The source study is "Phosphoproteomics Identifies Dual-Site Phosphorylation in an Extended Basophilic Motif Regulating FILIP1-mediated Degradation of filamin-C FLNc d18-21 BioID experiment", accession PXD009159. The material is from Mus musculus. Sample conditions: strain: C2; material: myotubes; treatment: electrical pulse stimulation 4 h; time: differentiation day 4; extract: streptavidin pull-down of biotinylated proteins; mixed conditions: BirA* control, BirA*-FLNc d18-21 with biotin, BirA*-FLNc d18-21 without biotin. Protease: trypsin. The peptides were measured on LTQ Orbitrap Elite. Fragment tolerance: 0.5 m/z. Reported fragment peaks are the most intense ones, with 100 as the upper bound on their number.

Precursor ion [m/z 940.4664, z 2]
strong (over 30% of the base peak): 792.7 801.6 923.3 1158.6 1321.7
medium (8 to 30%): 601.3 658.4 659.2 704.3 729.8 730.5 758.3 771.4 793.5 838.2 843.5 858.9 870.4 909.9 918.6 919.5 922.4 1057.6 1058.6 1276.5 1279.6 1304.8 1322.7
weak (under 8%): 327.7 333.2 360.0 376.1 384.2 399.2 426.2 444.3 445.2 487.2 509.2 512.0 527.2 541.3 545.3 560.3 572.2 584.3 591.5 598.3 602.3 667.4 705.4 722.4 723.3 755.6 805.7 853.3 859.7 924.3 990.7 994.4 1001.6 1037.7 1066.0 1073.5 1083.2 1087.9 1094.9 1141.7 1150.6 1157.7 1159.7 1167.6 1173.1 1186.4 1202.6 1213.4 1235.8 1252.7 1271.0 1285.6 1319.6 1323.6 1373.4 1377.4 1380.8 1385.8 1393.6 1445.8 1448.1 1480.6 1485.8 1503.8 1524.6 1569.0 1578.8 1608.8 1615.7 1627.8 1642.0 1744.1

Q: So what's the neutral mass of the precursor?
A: 1878.918 Da. Working: subtract the proton mass 1.00728 from the m/z, then multiply by 2.

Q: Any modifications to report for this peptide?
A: Yes, the peptide carries a heavy SILAC label on K5 and a heavy SILAC label on K17.

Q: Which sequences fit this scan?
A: YDSGK[Label:13C(6)15N(2)]YTLTLENSSGTK[Label:13C(6)15N(2)]
Est. probability: 99%
Other possibilities: nothing close

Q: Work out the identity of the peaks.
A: 487.2 (y5), 541.3 (b5-H2O), 584.3 (y6-NH3), 601.3 (y6), 704.3 (b6-H2O), 722.4 (b6), 729.8 (y13 2+), 730.5 (y7), 758.3 (y14 2+), 792.7 (y15-H2O 2+), 801.6 (y15 2+), 843.5 (y8), 858.9 (y16 2+), 918.6 (b8-H2O), 1037.7 (b9), 1057.6 (y10), 1141.7 (y11-NH3), 1150.6 (b10), 1158.6 (y11), 1159.7 (y11 isotope), 1279.6 (b11), 1321.7 (y12), 1322.7 (y12 isotope), 1393.6 (b12)

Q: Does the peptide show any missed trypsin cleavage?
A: No missed sites.

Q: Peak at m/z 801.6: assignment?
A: At m/z 801.6 the ion is y15 2+, which denotes the last 15 residues (SGKYTLTLENSSGTK), charge 2+.